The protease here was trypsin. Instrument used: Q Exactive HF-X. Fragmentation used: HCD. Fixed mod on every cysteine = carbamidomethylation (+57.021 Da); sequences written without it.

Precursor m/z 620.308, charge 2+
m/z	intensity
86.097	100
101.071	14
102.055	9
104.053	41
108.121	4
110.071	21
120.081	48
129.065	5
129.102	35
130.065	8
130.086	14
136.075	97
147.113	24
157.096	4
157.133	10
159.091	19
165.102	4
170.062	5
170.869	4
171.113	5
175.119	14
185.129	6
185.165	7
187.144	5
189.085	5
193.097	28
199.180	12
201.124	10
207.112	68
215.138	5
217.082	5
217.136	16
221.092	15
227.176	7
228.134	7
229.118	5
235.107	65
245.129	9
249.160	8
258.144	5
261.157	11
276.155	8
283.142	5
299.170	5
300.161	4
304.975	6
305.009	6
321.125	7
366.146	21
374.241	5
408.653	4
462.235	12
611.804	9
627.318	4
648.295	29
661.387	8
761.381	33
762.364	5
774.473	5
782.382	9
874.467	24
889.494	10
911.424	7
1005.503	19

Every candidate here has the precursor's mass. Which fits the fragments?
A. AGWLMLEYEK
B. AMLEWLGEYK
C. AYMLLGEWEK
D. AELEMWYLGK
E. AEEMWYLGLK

C, that is, AYMLLGEWEK. A count of matched b and y ions gives 3 for A, 1 for B, 9 for C, 1 for D and 1 for E.

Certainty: very strong
Fragment ions:
m/z 86.097: immonium L/I
m/z 102.055: immonium E
m/z 104.053: immonium M
m/z 129.102: y1-H2O
m/z 130.086: y1-NH3
m/z 136.075: immonium Y
m/z 147.113: y1
m/z 159.091: immonium W
m/z 171.113: internal LG
m/z 199.180: internal LL-CO
m/z 207.112: a2
m/z 227.176: internal LL
m/z 235.107: b2
m/z 258.144: y2-H2O
m/z 276.155: y2
m/z 366.146: b3
m/z 462.235: y3
m/z 648.295: y5
m/z 761.381: y6
m/z 874.467: y7
m/z 1005.503: y8
Probably mixed in: GYMDLSSLINK (2+, m/z 620.82): b2 221.092, y2 261.157, y3 374.241, y6 661.387, y7 774.473, y8 889.494